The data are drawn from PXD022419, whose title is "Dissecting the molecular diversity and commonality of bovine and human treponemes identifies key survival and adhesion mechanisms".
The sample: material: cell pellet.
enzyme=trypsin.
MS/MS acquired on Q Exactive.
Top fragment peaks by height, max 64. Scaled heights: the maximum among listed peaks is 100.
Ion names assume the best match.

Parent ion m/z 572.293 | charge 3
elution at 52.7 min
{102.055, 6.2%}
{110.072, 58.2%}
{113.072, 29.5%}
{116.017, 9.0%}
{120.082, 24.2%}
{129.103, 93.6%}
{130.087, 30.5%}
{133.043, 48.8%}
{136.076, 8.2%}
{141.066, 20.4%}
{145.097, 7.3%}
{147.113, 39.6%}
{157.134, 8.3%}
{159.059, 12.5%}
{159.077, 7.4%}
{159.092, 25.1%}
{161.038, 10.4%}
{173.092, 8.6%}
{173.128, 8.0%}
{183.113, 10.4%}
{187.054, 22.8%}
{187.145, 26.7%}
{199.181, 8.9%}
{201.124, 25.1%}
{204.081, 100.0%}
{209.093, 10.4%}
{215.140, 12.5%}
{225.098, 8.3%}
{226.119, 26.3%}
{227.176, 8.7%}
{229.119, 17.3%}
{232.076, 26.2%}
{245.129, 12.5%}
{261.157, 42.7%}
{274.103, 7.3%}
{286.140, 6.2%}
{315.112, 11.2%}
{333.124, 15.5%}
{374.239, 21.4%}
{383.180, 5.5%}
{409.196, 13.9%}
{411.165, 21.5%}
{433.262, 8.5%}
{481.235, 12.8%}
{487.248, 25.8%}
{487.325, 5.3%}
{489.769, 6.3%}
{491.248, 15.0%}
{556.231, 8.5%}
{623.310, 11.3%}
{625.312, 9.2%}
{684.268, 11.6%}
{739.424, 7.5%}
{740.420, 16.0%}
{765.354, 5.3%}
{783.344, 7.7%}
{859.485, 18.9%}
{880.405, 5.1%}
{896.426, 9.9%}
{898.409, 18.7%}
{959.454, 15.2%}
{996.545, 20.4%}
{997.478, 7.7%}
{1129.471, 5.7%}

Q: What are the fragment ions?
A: {"147.11": "y1+", "261.16": "y2+", "374.24": "y3+", "487.33": "y4+", "859.49": "y8+", "996.55": "y9+", "232.08": "b2+", "333.12": "b3+", "1129.47": "b10+", "129.10": "y1-H2O+", "130.09": "y1-NH3+", "489.77": "y9-H2O++", "315.11": "b3-H2O+", "556.23": "b10-H2O++", "133.04": "a1+", "204.08": "a2+", "141.07": "int(SA-H2O)", "145.10": "int(AT-CO)", "159.08": "int(SA)", "173.09": "int(AT)", "173.13": "int(LS-CO)", "183.11": "int(LS-H2O)", "187.15": "int(TL-CO)", "199.18": "int(LL-CO)", "201.12": "int(LS)", "215.14": "int(TL)", "225.10": "int(HS)", "227.18": "int(LL)", "274.10": "int(SAD)", "286.14": "int(ADV)", "411.17": "int(HSAD)", "110.07": "Imm-H", "159.09": "Imm-W"}

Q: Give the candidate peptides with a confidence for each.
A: C(cam)ATLSWHSADVLLNK
Estimated probability: 0.99
Runners-up: none close

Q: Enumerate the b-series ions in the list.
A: b2, b3 and b10.

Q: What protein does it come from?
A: SUF system FeS assembly protein, NifU family (FUT82_16930, A0A0B7GW79, Treponema phagedenis), residues 127 to 141.